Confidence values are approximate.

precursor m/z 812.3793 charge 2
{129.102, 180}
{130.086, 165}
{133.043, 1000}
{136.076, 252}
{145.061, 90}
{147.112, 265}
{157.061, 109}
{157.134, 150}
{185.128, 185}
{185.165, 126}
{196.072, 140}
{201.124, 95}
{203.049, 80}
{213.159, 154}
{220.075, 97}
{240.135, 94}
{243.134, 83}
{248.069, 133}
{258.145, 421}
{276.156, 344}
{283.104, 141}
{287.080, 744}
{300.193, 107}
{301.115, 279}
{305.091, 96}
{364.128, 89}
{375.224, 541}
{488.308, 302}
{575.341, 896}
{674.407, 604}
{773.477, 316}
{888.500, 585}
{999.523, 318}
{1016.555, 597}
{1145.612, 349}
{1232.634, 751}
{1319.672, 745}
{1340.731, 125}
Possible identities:
#1 GSC(cam)SSEQDVVSLVEK, probability 99%
Modifications: carbamidomethylation on C3
Chemical formula: C65H110N18O28S
Precursor mass error: -1.1 ppm
Matched intensity: 85%
Protein match: Beta-galactosidase (LOC101260450, A0A3Q7I5X6)
Protein positions: 769-783
Organism: Solanum lycopersicum
Neutral mass: 1622.744 Da
Peaks accounted for: y1 = 147.11, y2 = 276.16, y3 = 375.22, y4 = 488.31, y5 = 575.34, y6 = 674.41, y7 = 773.48, y8 = 888.50, y9 = 1016.56, y10 = 1145.61, y11 = 1232.63, y12 = 1319.67, b2 = 145.06, b3 = 305.09, y1-H2O = 129.10, y1-NH3 = 130.09, y2-H2O = 258.15, y9-NH3 = 999.52, b3-H2O = 287.08, int. LV-CO = 185.17, int. SL = 201.12, int. LV = 213.16, int. SC(cam)-CO = 220.08, int. SC(cam) = 248.07, int. VSL = 300.19, imm. C(cam) = 133.04

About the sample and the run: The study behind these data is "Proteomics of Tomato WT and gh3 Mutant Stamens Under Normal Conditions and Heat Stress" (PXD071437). In terms of species, the sample is from Solanum lycopersicum. Proteins were cut into peptides with trypsin. Instrument | Q Exactive.